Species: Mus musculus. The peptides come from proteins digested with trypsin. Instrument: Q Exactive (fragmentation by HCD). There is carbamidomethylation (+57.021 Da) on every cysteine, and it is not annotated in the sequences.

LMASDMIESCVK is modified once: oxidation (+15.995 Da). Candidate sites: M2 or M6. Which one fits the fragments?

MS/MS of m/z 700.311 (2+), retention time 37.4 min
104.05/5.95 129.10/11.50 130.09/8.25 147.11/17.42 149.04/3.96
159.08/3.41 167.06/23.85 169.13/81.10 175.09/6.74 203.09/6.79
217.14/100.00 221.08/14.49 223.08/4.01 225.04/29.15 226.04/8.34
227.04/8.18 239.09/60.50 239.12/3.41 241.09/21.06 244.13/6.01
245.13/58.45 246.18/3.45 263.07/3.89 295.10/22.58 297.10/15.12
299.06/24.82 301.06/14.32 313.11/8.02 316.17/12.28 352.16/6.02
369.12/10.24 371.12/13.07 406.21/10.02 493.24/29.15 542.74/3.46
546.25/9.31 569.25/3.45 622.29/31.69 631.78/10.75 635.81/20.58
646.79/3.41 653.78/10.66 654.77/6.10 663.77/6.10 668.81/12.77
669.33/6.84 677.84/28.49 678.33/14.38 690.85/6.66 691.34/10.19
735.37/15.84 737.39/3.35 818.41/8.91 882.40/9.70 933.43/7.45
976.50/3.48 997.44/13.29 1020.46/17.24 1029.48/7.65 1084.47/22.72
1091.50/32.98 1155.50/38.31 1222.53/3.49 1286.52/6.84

Evidence: b2 at 245.13, y9 at 1084.47 and y10 at 1155.50. Fits M6. Does not fit M2. The modification is assigned to M6: LMASDM[Oxidation]IESCVK.

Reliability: fairly high, 90%
Peak annotations: 104.05 M immonium, 129.10 y1-H2O, 130.09 y1-NH3, 147.11 y1, 217.14 a2, 245.13 b2, 246.18 y2, 316.17 b3, 406.21 y3, 493.24 y4, 542.74 y9++, 569.25 y10-H2O++, 622.29 y5, 735.37 y6, 818.41 y7-CH4SO, 882.40 y7, 933.43 y8-CH4SO, 997.44 y8, 1020.46 y9-CH4SO, 1084.47 y9, 1091.50 y10-CH4SO, 1155.50 y10